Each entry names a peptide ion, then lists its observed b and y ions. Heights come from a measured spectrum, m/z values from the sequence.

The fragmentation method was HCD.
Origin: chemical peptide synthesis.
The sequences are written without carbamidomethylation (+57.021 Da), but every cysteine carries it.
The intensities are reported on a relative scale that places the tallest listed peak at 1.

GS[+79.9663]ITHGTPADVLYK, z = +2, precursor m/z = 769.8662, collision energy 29
963.515   1.00 "y9" | 550.790   0.88 "y10++" | 310.176   0.84 "y2" | 805.445   0.68 "y7" | 601.314   0.58 "y11++"
522.329   0.48 "y4" | 147.113   0.42 "y1" | 1100.573   0.25 "y10" | 906.493   0.24 "y8" | 657.856   0.12 "y12++"
1201.621   0.09 "y11" | 734.287   0.06 "b7" | 1017.404   0.06 "b10" | 1116.472   0.06 "b11" | 1229.556   0.06 "b12"

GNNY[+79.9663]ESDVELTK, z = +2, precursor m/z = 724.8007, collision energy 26
639.268   1.00 "y10++" | 920.457   0.85 "y8" | 791.415   0.81 "y7" | 490.287   0.58 "y4" | 248.160   0.52 "y2"
1163.487   0.50 "y9" | 361.245   0.42 "y3" | 529.144   0.40 "b4" | 589.356   0.27 "y5" | 147.113   0.24 "y1"
704.383   0.24 "y6" | 172.072   0.21 "b2" | 1277.530   0.16 "y10" | 696.290   0.14 "y11++" | 658.187   0.10 "b5"
286.115   0.08 "b3" | 959.314   0.06 "b8" | 1088.357   0.03 "b9" | 1201.441   0.03 "b10"

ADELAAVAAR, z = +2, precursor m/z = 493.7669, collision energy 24
558.336   1.00 "y6" | 487.299   0.72 "y5" | 316.114   0.49 "b3" | 416.262   0.30 "y4" | 671.420   0.30 "y7"
187.071   0.28 "b2" | 317.193   0.26 "y3" | 429.198   0.26 "b4" | 500.235   0.19 "b5" | 800.462   0.14 "y8"
571.272   0.10 "b6" | 246.156   0.08 "y2" | 400.735   0.06 "y8++" | 458.248   0.05 "y9++" | 670.341   0.05 "b7"
175.119   0.04 "y1" | 741.378   0.03 "b8" | 915.489   0.02 "y9"

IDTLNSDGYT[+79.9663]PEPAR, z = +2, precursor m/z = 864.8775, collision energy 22
816.373   1.00 "b8" | 569.304   0.70 "y5" | 1286.505   0.68 "y11" | 1172.462   0.57 "y10" | 343.209   0.54 "y3"
750.822   0.52 "y13++" | 330.166   0.47 "b3" | 750.318   0.42 "y6" | 970.403   0.39 "y8" | 1085.430   0.37 "y9"
979.437   0.27 "b9" | 700.298   0.25 "y12++" | 557.293   0.24 "b5" | 759.352   0.20 "b7" | 808.335   0.18 "y14++"
1386.546   0.17 "b12" | 443.250   0.16 "b4" | 175.119   0.11 "y1" | 229.118   0.10 "b2" | 643.756   0.10 "y11++"
644.325   0.10 "b6" | 913.382   0.10 "y7"

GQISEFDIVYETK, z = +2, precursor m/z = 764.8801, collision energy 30
186.087   1.00 "b2" | 1230.589   0.57 "y10" | 540.266   0.28 "y4" | 1014.514   0.26 "y8" | 1343.673   0.19 "y11"
639.335   0.17 "y5" | 1143.557   0.16 "y9" | 867.446   0.15 "y7" | 299.171   0.13 "b3" | 248.160   0.11 "y2"
377.203   0.08 "y3" | 752.419   0.08 "y6" | 147.113   0.04 "y1" | 386.203   0.03 "b4" | 515.246   0.01 "b5"
777.341   0.01 "b7"

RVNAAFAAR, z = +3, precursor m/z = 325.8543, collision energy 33
175.119   1.00 "y1" | 441.257   0.70 "b4" | 464.262   0.68 "y4" | 370.220   0.59 "b3" | 317.193   0.53 "y3"
512.294   0.23 "b5" | 246.156   0.20 "y2" | 256.177   0.10 "b2" | 535.299   0.05 "y5" | 659.362   0.02 "b6"
221.132   0.01 "b4++" | 606.336   0.01 "y6"

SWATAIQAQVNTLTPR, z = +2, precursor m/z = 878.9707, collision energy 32
1127.617   1.00 "y10" | 999.558   0.74 "y9" | 274.119   0.54 "b2" | 1240.701   0.52 "y11" | 272.172   0.42 "y2"
928.521   0.37 "y8" | 373.219   0.35 "y3" | 701.394   0.30 "y6" | 800.462   0.27 "y7" | 1311.738   0.25 "y12"
345.156   0.21 "b3" | 1412.786   0.17 "y13" | 517.241   0.16 "b5" | 1483.823   0.11 "y14" | 446.203   0.10 "b4"
175.119   0.09 "y1" | 587.351   0.09 "y5" | 486.303   0.08 "y4" | 630.325   0.07 "b6" | 829.420   0.03 "b8"
1056.547   0.01 "b10"